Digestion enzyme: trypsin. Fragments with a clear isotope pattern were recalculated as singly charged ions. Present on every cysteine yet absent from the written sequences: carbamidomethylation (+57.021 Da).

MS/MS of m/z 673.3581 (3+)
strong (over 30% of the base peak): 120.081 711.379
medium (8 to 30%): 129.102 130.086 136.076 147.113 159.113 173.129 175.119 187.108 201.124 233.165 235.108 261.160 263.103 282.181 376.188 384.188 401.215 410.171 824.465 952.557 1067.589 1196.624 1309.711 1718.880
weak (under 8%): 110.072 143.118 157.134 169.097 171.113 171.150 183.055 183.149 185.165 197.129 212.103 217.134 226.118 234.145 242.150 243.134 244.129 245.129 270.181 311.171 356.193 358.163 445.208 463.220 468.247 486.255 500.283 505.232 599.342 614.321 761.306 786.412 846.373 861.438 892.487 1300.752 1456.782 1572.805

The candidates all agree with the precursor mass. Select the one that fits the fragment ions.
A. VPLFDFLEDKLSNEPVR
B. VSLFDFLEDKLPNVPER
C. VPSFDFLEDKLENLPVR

Choose B, VSLFDFLEDKLPNVPER.

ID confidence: confident
Fragment assignments: immonium F 120.081; a2 159.113; b2-H2O 169.097; SL-CO internal 173.129; y1 175.119; b2 187.108; VP internal 197.129; SL internal 201.124; PN internal 212.103; LF-CO internal 233.165; FD-CO internal 235.108; LE internal 243.134; DK internal 244.129; LF internal 261.160; FD internal 263.103; b3-H2O 282.181; PNV internal 311.171; y6 2+ 356.193; LED internal 358.163; LFD internal 376.188; y3-NH3 384.188; y3 401.215; FDF internal 410.171; SLFD internal 463.220; LEDK internal 486.255; y4 500.283; DFLE internal 505.232; y5 614.321; y6 711.379; y13 2+ 786.412; y7 824.465; y8 952.557; y9 1067.589; y10 1196.624; y11 1309.711; y12 1456.782; y14 1718.880